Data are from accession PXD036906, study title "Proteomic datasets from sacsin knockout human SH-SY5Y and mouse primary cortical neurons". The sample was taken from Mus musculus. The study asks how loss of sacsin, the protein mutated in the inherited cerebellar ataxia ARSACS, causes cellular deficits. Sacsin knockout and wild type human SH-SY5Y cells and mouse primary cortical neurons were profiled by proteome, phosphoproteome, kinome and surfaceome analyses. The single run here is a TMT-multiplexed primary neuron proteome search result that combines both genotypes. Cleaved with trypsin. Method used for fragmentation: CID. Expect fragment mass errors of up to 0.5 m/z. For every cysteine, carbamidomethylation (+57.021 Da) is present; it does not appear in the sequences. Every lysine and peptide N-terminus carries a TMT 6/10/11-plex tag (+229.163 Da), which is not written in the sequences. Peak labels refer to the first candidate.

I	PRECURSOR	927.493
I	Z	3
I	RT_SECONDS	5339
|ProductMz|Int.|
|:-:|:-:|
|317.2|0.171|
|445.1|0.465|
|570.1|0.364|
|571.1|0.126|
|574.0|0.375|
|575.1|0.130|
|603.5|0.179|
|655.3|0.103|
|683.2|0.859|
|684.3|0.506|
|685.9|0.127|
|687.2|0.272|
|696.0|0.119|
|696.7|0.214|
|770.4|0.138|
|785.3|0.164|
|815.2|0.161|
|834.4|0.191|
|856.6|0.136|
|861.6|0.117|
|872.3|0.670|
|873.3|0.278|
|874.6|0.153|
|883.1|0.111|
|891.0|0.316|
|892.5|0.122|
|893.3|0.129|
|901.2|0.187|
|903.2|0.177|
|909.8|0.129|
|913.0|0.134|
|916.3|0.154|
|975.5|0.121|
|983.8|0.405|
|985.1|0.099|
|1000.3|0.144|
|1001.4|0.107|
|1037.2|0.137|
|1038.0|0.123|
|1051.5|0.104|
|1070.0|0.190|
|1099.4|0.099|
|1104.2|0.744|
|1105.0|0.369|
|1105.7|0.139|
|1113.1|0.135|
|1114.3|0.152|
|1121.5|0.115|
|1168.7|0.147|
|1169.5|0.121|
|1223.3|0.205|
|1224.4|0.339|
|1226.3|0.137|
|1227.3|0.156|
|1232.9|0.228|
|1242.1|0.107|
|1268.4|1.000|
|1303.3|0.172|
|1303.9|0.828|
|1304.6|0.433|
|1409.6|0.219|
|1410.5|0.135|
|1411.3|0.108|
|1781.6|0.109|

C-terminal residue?
Arginine, symbol R.

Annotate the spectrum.
y4 (445.1), y5 (574.0), y6 (687.2), y7 (815.2), y8 (872.3), y9 (1000.3), y20++ (1105.7), b4 (570.1), b5 (683.2), b8 (1037.2), b12 (1409.6), b14++ (834.4), b15++ (891.0), b17++ (983.8), b19++ (1104.2), b20++ (1168.7), b21++ (1232.9), b22++ (1268.4), b23++ (1303.9), y11-H2O (1224.4), y14-H2O++ or b13++ (770.4), b4 13C (571.1), y5 13C (575.1), y8 13C (873.3), y9 13C (1001.4), b12 13C (1410.5)

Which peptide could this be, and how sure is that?
GSPVLPEQSVSVEELQGQLEQAAR (0.99)

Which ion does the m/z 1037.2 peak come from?
Peak m/z 1037.2 -> b8: the first 8 residues (GSPVLPEQ), charge 1+.

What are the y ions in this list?
y4, y5, y6, y7, y8, y9 and y20.